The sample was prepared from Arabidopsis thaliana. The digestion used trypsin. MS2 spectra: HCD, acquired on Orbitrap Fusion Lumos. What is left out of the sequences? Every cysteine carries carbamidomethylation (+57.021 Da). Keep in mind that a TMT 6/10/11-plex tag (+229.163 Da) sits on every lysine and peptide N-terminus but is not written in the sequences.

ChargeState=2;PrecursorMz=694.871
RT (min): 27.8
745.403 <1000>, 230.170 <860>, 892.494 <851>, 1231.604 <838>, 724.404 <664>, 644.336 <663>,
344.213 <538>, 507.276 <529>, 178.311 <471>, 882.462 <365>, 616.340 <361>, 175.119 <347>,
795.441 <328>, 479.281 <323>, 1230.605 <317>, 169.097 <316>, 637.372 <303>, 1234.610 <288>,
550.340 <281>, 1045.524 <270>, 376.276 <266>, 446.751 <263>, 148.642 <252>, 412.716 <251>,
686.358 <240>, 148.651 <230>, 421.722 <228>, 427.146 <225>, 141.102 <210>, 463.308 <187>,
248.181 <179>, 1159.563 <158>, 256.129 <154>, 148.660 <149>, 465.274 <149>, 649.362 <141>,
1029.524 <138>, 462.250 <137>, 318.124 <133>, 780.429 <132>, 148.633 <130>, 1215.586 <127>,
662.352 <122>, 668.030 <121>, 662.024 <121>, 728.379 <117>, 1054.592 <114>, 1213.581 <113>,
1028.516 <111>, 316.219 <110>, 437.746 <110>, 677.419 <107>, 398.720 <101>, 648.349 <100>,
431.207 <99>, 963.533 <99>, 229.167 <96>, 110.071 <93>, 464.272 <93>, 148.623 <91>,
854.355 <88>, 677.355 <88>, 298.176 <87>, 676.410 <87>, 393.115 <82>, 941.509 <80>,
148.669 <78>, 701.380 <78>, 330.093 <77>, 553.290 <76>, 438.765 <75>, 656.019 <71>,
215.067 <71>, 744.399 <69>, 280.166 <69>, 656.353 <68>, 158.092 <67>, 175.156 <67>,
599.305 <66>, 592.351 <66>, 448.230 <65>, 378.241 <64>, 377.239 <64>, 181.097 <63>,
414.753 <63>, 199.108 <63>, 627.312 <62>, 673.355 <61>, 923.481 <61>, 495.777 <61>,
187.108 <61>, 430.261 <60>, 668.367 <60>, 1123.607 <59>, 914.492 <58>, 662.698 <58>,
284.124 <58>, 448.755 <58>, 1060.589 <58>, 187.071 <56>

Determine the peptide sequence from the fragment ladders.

The precursor's neutral mass is 1387.727 Da, given m/z 694.871 and charge 2+.

y series read C-terminus first; origin at water plus a proton (19.018):
y1 175.119: +156.101 = R
y3 448.230: +273.111 = a gap (could be C(+57.02) + L/I, or S + W, in either order)
y5 648.349: +200.119 = a gap (could be L/I + S, or T + V, in either order)
y6 745.403: +97.054 = P
y7 882.462: +137.059 = H
y8 1045.524: +163.062 = Y
Delta (MH+ - last y): 343.21 = N with the terminal +229.16

The b series is read from the N-terminus and starts from a proton (1.007):
b1 344.213: +343.206 = N with the terminal +229.16
b2 507.276: +163.063 = Y
b3 644.336: +137.060 = H
b? 941.509: +297.173 = unidentified residues
b? 1054.592: +113.083 = L/I
The whole peptide (MH+ - H2O) lies 316.13 above the last b ion, matching a gap (could be C(+57.02) + R, in either order)

b 1054.592 plus y 175.119 differs from the neutral mass plus two protons by 160.03 = C(+57.02)

Reading, N- to C-terminus: NYHP<200.119>LCR (unresolved stretches are given as masses). Any L could be I.

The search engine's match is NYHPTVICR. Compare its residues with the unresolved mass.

The gap of 200.119 is TV, calculated 200.116.
Peptide mass: 1387.723 Da (calculated).

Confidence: near certain, 99%
Explained peaks:
Imm-H	110.071
y1-NH3	158.092
y1	175.119
cleaved tag	230.170
PTV-H2O internal	280.166
PTV internal	298.176
a1	316.219
y2-NH3	318.124
b1	344.213
b5-H2O^2+	412.716
b5^2+	421.722
y3-NH3	431.207
y3	448.230
b6-H2O^2+	462.250
a2	479.281
b2	507.276
b8-NH3^2+	599.305
a3	616.340
b3-NH3	627.312
b3	644.336
y5	648.349
precursor-NH3^2+	686.358
y6-NH3	728.379
y6	745.403
y7	882.462
b6	941.509
y8	1045.524
b7	1054.592